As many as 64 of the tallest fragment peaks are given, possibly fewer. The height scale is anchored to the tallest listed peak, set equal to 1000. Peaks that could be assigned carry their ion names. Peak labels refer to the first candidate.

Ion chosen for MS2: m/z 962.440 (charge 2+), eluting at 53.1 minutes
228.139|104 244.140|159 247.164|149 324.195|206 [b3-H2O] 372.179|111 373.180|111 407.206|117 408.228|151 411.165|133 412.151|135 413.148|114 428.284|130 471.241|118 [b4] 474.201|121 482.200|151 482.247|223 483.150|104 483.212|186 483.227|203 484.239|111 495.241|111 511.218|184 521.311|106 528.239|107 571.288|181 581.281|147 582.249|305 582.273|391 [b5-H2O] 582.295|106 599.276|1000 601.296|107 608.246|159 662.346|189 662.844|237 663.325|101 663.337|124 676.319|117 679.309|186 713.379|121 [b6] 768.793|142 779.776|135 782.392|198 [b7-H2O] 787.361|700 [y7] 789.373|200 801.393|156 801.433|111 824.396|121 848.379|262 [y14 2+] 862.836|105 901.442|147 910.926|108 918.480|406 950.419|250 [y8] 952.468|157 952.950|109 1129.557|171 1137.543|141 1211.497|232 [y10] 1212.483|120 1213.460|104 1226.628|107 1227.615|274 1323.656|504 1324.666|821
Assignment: EVLEEISC(pam)YPENNDAK
Confidence: 90%
Also possible: none found
Elemental formula: C81H126N20O32S
Monoisotopic mass: 1922.8568 Da
Backbone bonds with an ion: 5 of 15
Protein: Peripheral plasma membrane protein CASK (CASK, O14936)
Residues: 411-426
Measured neutral mass: 1922.865 Da
Looks chimeric with: QGQDVAPPPNPGDQIFNK [z=2] - y4 521.311, b5 528.239, b6 599.276, y10 1129.557

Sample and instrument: Sample organism: Homo sapiens. Experimental condition: material: cerebral cortex; clinical group: Alzheimer disease; extract: sarkosyl-insoluble fraction. Proteins were digested with trypsin. Source instrument: timsTOF Pro.